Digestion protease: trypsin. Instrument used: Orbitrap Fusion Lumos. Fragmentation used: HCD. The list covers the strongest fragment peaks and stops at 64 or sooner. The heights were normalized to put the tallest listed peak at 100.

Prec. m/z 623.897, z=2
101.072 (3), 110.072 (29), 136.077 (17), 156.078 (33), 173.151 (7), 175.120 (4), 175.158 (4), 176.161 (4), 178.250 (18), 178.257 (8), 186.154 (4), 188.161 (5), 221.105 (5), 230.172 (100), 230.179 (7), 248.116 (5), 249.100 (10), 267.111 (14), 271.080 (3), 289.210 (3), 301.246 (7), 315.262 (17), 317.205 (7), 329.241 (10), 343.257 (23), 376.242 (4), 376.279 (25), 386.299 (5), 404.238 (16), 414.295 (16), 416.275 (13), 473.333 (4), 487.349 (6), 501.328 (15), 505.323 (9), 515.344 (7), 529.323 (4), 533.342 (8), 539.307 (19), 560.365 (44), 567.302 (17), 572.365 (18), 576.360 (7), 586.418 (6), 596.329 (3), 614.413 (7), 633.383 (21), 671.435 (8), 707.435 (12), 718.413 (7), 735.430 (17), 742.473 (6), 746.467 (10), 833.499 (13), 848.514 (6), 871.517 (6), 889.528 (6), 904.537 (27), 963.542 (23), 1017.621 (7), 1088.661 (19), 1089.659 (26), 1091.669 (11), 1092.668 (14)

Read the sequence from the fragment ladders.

With a charge of 2+, the precursor at m/z 623.897 amounts to 1245.779 Da as a neutral molecule.

The y series goes from the C-terminus, and its starting value is water plus a proton (19.018):
y1 376.279: +357.261 = K(+229.16)
y2 505.323: +129.044 = E
y3 576.360: +71.037 = A
y4 633.383: +57.023 = G
y5 746.467: +113.084 = L/I
y6 833.499: +87.032 = S
y7 904.537: +71.038 = A
Mass difference, last y ion to MH+: 342.25 = L/I with the terminal +229.16

Here is the b series, read from the N-terminus and starting from a proton (1.007):
b1 343.257: +342.250 = L/I with the terminal +229.16
b2 414.295: +71.038 = A
b3 501.328: +87.033 = S
b4 614.413: +113.085 = L/I
b5 671.435: +57.022 = G
b6 742.473: +71.038 = A
b7 871.517: +129.044 = E
Whole peptide (MH+, less water) minus the last b ion: 357.26 = K(+229.16)

Matched peptide: (tmt)-IASLGAEK(tmt). Calculated mass: 1245.770 Da. The ladders do not distinguish L from I.

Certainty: 99%
Identified fragments:
y1 376.279
y2 505.323
y3 576.360
y4 633.383
y5 746.467
y6 833.499
y7 904.537
b1 343.257
b2 414.295
b3 501.328
b4 614.413
b5 671.435
b6 742.473
b7 871.517
a1 315.262
a2 386.299
a3 473.333
a4 586.418
whole tag 230.172